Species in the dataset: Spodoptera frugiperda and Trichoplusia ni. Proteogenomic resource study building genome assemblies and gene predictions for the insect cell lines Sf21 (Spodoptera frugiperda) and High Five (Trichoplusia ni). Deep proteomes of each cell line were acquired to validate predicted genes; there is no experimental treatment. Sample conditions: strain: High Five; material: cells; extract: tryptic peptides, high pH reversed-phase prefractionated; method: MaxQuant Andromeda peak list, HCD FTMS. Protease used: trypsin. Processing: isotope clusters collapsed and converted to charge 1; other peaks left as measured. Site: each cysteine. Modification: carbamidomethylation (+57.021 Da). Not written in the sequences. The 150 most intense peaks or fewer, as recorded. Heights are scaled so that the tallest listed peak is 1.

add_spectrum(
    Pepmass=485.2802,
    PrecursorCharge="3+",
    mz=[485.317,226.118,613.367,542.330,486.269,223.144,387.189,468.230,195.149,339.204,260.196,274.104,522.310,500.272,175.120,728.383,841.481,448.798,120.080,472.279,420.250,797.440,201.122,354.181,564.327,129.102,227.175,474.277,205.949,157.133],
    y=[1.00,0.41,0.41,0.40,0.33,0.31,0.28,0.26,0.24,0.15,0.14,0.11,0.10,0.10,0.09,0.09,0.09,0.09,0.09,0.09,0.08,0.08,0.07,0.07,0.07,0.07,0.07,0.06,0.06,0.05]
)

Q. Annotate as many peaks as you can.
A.
y2 260.196
y5 542.330
b4 387.189
b5 500.272
b7 728.383
y1-H2O 129.102
a5 472.279
internal-AGP 226.118
internal-TGD 274.104
internal-PQL 339.204

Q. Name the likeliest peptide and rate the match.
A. LTGDILDLAGPQLK (99%)

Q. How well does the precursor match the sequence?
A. Taking 485.2802 as the calculated m/z, the error equals 0.0 ppm.

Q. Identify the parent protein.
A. Glyoxylate reductase/hydroxypyruvate reductase (LOC113497316, A0A7E5VWY3, Trichoplusia ni), residues 61 to 74.

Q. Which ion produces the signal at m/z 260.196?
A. The peak at m/z 260.196 belongs to y2, i.e. the last 2 residues (LK), charge 1+.